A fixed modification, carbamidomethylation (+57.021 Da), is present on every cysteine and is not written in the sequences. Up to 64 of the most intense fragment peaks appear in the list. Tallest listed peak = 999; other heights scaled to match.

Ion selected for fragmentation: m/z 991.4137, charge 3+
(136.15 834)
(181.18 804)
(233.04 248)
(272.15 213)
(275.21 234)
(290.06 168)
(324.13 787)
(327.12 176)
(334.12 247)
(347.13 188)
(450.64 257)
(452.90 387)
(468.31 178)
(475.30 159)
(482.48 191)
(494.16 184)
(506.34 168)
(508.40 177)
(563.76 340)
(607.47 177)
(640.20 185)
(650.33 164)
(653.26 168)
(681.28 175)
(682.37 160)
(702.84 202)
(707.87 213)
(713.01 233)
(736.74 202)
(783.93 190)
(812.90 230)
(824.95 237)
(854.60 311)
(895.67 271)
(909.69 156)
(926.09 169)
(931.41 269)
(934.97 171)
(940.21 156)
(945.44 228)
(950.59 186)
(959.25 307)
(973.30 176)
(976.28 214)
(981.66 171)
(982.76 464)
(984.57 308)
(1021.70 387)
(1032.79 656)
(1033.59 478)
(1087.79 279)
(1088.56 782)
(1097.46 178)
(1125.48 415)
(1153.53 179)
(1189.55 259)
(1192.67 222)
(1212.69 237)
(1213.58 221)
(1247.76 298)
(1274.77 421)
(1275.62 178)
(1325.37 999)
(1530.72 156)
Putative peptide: YCTGDALQFCGGIDSDSPEMDACFKK (90%)
Modifications: only the fixed ones
Elemental formula: C124H186N32O45S4
Matched intensity: 36%
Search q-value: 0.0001
Peaks accounted for: y24(2+) (1325.37), immonium Y (136.15), b2 (324.13), y18(2+) (1032.79), y23(2+) (1274.77), y9 (1125.48), y9(2+) (563.76), y17(2+) (959.25), y10 (1212.69), y2 (275.21), y14-H2O(2+) (812.90), y10 isotope (1213.58), y12(2+) (707.87), b18(2+) (973.30), y5(2+) (327.12), y5 (653.26), b6-H2O (650.33)

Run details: organism=Methylorubrum extorquens PA1. Sample conditions: strain: PA1; material: bacterial cells; setting: in planta (Arabidopsis thaliana phyllosphere). The enzyme used for digestion was trypsin. Instrument and fragmentation method: Orbitrap Fusion, HCD. Fragments were measured at unit resolution, so match them within 0.5 m/z.